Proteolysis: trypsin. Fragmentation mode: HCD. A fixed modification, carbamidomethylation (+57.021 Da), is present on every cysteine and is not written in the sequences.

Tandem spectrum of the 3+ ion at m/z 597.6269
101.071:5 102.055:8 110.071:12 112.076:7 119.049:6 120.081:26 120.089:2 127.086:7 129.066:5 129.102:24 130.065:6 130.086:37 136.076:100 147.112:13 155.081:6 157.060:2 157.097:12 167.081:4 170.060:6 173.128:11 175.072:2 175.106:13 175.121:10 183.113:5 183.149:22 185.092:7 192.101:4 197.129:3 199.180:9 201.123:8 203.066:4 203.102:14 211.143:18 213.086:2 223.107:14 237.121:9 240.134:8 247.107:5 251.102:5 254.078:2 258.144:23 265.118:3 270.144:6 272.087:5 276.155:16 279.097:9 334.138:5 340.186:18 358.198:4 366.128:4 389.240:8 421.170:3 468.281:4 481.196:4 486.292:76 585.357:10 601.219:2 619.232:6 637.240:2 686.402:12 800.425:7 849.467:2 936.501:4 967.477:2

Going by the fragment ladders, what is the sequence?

The precursor ion at m/z 597.6269 carries charge 3+, so its neutral mass is 1789.859 Da.

y ladder as read from the C-terminus, with water plus a proton (19.018) as the base:
y1 147.112: +128.094 = K
y2 276.155: +129.043 = E
y3 389.240: +113.085 = L/I
y4 486.292: +97.052 = P
y5 585.357: +99.065 = V
y6 686.402: +101.045 = T
y7 849.467: +163.065 = Y
y8 936.501: +87.034 = S
From the last y ion to the intact peptide (MH+): 854.37 = an unassigned stretch

Stepping through the b ions from the N-terminus, beginning from a proton (1.007):
b2 203.102: +202.095 = a gap that fits A + M, or T + T (order open)
b4 481.196: +278.094 = a gap that fits D + Y, or F + M, or M + M(+15.99) (order open)

Given the precursor mass, the b ion at 481.196 and the y ion at 936.501 break bonds that are 374.18 apart: an unassigned stretch

Partial sequence: <202.095><278.094><374.18>SYTVPLEK. L stands for leucine or isoleucine, which have the same mass.

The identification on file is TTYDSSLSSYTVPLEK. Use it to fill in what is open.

202.095 = TT (calculated 202.095)
278.094 = YD (calculated 278.090)
374.18 = SSLS (calculated 374.180)
The peptide's calculated mass is 1789.862 Da.

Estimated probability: 0.99
What each peak is: 136.076: immonium Y | 486.292: y4 | 130.086: y1-NH3 | 129.102: y1-H2O | 258.144: y2-H2O | 183.149: internal-PL-CO | 211.143: internal-PL | 340.186: internal-PLE | 276.155: y2 | 223.107: internal-SY-CO | 203.102: b2 | 175.106: a2 | 147.112: y1 | 686.402: y6 | 173.128: internal-SL-CO | 585.357: y5 | 279.097: internal-YD | 237.121: internal-TY-CO | 102.055: immonium E | 389.240: y3 | 201.123: internal-SL | 185.092: b2-H2O | 183.113: internal-SL-H2O | 251.102: internal-SY | 247.107: internal-TY-H2O | 468.281: y4-H2O | 481.196: b4 | 366.128: internal-YDS | 936.501: y8 | 203.066: internal-DS | 197.129: internal-VP | 265.118: internal-TY | 175.072: internal-SS | 637.240: b6-H2O | 157.060: internal-SS-H2O | 849.467: y7